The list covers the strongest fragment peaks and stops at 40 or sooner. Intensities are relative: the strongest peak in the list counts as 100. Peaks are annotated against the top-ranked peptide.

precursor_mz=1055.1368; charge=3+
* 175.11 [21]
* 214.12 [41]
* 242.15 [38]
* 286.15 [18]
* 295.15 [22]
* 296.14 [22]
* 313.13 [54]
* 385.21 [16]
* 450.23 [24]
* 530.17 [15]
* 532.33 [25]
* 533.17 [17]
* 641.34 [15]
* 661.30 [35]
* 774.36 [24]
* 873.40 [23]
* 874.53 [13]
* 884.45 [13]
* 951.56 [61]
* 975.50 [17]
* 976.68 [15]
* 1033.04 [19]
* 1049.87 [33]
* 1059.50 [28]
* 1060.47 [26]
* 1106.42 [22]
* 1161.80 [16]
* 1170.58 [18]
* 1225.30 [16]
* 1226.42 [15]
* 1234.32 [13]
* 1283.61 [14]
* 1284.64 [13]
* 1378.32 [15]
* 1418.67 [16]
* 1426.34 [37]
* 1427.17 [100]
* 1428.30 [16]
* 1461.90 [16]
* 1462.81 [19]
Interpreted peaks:
ion	m/z
y1	175.11
y5	661.30
y6	774.36
y7	873.40
y9	1059.50
y13	1462.81
y16^2	884.45
y20^2	1106.42
y22^2	1234.32
y23^2	1283.61
y26^2	1426.34
y27^2	1461.90
b2	242.15
b3	313.13
b3-18	295.15
b3-17	296.14
b5-17	450.23
a2	214.12
y4-17 or y9^2	530.17
y7 isotope	874.53
Proposed sequence: QLAPGMVQQM(ox)QS(-h2o)VCSDCNGEGEVINEKDR
How sure: very low
Not ruled out: QLAPGM(ox)VQQMQS(-h2o)VCSDCNGEGEVINEKDR, very low
Same sequence; the site is what is uncertain.

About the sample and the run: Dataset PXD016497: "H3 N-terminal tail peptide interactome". Origin (species): Xenopus laevis. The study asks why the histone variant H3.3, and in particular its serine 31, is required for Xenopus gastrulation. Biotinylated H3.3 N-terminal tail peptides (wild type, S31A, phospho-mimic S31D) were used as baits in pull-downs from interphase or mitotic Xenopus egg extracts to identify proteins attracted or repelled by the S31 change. Proteolytic enzyme: trypsin. Acquisition details: instrument Orbitrap Fusion, fragmentation HCD. Fragment tolerance: 0.5 m/z.